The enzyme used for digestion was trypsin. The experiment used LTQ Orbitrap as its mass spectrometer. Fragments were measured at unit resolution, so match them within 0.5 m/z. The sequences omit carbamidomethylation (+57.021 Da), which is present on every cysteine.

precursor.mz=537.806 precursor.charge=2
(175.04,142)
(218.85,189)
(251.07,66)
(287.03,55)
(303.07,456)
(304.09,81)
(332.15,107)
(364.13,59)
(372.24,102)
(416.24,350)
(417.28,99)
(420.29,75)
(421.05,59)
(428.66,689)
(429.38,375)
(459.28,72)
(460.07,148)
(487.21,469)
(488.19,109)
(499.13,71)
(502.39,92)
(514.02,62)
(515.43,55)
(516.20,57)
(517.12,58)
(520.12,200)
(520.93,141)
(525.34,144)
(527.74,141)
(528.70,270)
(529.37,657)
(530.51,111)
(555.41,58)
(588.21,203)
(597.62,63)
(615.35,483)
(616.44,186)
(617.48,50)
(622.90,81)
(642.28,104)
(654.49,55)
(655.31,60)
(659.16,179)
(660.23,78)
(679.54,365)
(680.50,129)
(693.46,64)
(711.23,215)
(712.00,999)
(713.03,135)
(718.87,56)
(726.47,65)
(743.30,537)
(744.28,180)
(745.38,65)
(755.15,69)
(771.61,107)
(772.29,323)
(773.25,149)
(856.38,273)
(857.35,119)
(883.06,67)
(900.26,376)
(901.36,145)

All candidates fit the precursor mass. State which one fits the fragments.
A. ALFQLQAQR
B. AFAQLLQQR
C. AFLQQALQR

Choice C, AFLQQALQR. Count of matched b and y ions: 10 for A, 8 for B and 17 for C.

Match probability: 0.99
Explained peaks:
175.04,y(1)+
218.85,b(2)+
303.07,y(2)+
332.15,b(3)+
372.24,y(6)++
416.24,y(3)+
417.28,y(3)+ iso1
428.66,y(7)++
460.07,b(4)+
487.21,y(4)+
488.19,y(4)+ iso1
502.39,y(8)++
528.70,prec-H2O++
588.21,b(5)+
615.35,y(5)+
616.44,y(5)+ iso1
642.28,b(6)-NH3+
659.16,b(6)+
660.23,b(6)+ iso1
743.30,y(6)+
744.28,y(6)+ iso1
755.15,b(7)-NH3+
772.29,b(7)+
773.25,b(7)+ iso1
856.38,y(7)+
857.35,y(7)+ iso1
900.26,b(8)+
901.36,b(8)+ iso1